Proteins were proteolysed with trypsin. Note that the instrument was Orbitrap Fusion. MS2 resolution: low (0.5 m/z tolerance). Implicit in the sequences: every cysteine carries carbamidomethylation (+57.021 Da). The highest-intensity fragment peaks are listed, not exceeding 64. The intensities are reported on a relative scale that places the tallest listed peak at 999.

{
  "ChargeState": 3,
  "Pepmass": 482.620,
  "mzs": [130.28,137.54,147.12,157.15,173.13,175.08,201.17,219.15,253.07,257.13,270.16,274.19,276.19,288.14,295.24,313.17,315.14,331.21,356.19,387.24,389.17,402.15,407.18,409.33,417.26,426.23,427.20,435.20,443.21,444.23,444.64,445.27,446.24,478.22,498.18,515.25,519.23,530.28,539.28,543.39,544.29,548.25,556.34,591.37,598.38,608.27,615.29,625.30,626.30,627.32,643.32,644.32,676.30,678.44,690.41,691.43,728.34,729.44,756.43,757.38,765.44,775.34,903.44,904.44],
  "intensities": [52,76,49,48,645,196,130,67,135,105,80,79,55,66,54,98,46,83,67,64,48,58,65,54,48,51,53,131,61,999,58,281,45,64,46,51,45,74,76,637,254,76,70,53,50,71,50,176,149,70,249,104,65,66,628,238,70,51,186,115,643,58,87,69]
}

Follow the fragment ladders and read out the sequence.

Precursor m/z 482.620 at 3+ works out to 1444.838 Da neutral mass.

y series | from C-terminus | start H2O + H+ (19.018):
y1 175.08: +156.06 = R
y2 274.19: +99.11 = V
y3 387.24: +113.05 = L/I
y4 444.23: +56.99 = G
y5 543.39: +99.16 = V
y6 690.41: +147.02 = F
Step from the final y ion to the whole peptide (MH+): 755.44 = an open gap

b series from the N-terminal end, starting value H+ (1.007):
b? 313.17: +312.16 = a gap consistent with R + R
b? 556.34: +243.17 = a gap consistent with D + K/Q, or E + N, or G + W, or R + S
b? 643.32: +86.98 = S
b? 756.43: +113.11 = L/I
b? 903.44: +147.01 = F

What the steps support is <312.16><243.17>SLFVGLVR; they leave the rest open. Read L as L or I.

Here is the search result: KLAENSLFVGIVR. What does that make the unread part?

- KLA: calculated 312.216, observed 312.16
- EN: calculated 243.086, observed 243.17
Whole peptide: calculated 1444.840 Da, measured 1444.838.

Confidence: 0.99
Assignments:
175.08,y1
274.19,y2
137.54,y2²⁺
387.24,y3
444.23,y4
543.39,y5
690.41,y6
313.17,b3
556.34,b5
643.32,b6
756.43,b7
903.44,b8
530.28,b10²⁺
257.13,y2-NH3
426.23,y4-H2O
427.20,y4-NH3
295.24,b3-H2O
539.28,b5-NH3
625.30,b6-H2O
544.29,y5+i
644.32,b6+i
691.43,y6+i
757.38,b7+i